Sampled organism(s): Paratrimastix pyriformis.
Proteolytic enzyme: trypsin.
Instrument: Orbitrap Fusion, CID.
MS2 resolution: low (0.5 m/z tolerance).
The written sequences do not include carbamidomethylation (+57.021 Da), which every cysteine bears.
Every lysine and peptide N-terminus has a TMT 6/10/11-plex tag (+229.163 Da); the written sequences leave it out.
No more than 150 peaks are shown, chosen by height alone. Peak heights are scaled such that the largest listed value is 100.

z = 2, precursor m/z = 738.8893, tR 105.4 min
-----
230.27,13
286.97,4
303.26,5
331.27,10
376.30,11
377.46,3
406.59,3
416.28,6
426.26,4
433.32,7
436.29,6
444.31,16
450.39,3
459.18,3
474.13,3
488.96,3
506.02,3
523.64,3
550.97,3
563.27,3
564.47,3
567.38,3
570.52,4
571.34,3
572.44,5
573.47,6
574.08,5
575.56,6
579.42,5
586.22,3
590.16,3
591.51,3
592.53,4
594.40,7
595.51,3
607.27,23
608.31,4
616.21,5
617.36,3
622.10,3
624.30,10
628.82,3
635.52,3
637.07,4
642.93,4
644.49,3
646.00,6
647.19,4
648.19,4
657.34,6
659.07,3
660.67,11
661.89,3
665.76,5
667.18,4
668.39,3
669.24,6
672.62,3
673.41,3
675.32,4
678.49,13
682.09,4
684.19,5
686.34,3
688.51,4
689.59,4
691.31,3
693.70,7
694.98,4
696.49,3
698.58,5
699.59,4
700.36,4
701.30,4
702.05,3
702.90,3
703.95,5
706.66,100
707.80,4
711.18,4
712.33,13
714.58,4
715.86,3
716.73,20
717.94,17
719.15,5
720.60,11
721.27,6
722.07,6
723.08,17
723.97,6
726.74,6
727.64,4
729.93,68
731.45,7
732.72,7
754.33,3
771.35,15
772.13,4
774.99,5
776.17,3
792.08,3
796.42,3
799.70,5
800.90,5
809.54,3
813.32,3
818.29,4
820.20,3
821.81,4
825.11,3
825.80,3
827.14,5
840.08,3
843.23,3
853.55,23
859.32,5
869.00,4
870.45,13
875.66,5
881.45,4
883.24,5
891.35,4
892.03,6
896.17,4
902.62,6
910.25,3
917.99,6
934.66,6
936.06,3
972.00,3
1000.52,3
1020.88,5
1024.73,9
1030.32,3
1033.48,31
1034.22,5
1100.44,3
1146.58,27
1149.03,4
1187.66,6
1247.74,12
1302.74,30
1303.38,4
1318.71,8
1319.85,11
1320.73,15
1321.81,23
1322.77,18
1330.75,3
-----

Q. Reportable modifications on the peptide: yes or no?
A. None.

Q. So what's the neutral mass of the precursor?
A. 1475.764 Da, found by subtracting 1.00728 from the m/z and multiplying the difference by 2.

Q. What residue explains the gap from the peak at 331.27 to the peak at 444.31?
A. Delta = 113.04; match: leucine or isoleucine (L/I) (residue mass 113.08).

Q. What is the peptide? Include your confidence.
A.
#1 TIYVFGNYDR	high

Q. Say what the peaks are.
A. [(567.38, "y4"), (624.30, "y5"), (771.35, "y6"), (870.45, "y7"), (1033.48, "y8"), (1146.58, "y9"), (331.27, "b1"), (444.31, "b2"), (706.66, "b4"), (853.55, "b5"), (1024.73, "b7"), (1187.66, "b8"), (1302.74, "b9"), (754.33, "y6-NH3"), (688.51, "b4-H2O"), (303.26, "a1"), (579.42, "a3"), (678.49, "a4"), (607.27, "y5-NH3 or b3"), (729.93, "prec-H2O 2+"), (707.80, "b4 M+1")]

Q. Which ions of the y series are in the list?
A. y4, y5, y6, y7, y8 and y9.